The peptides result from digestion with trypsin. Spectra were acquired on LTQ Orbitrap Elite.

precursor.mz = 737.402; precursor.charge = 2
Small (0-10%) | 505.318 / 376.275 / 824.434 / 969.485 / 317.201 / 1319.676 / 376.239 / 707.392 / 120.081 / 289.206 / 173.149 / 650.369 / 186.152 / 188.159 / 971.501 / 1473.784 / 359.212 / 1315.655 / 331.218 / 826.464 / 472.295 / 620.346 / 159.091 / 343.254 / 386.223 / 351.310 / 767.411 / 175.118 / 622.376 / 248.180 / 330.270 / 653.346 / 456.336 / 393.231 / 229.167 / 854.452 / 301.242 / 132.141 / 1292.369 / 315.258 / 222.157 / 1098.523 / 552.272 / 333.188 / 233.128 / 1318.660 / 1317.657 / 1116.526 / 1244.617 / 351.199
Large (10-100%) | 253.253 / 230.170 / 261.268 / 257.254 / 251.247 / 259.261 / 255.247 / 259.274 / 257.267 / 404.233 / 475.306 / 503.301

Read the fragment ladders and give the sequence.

Precursor m/z 737.402, charge 2+, neutral mass 1472.789 Da.

In the y series, reading runs from the C-terminus and begins at water plus a proton (19.018):
y1 376.275: +357.257 = K(+229.16)
y2 505.318: +129.043 = E
y3 620.346: +115.028 = D
y4 767.411: +147.065 = F
y5 824.434: +57.023 = G
y6 971.501: +147.067 = F
Interval from the last y ion to the full peptide (MH+): 502.30 = a gap that could be C(+57.02) + L/I, after taking off the terminal +229.16

b ions, from the N-terminus, starting at a proton (1.007):
b1 317.201: +316.194 = S with the terminal +229.16
b2 404.233: +87.032 = S
b3 503.301: +99.068 = V
b4 650.369: +147.068 = F
b5 707.392: +57.023 = G
b6 854.452: +147.060 = F
b7 969.485: +115.033 = D
b8 1098.523: +129.038 = E
Gap from the last b ion to MH+ - H2O: 357.26 = K(+229.16)

The assignment is [TMT6plex]-SSVFGFDEK[TMT6plex], and calculation gives its mass as 1472.792 Da.

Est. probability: 0.99
Explained peaks: y1 376.275, y2 505.318, y3 620.346, y4 767.411, y5 824.434, y6 971.501, b1 317.201, b2 404.233, b3 503.301, b4 650.369, b5 707.392, b6 854.452, b7 969.485, b8 1098.523, b2-H2O 386.223, a1 289.206, a2 376.239, a3 475.306, a4 622.376, a6 826.464, F immonium 120.081, tag ion 230.170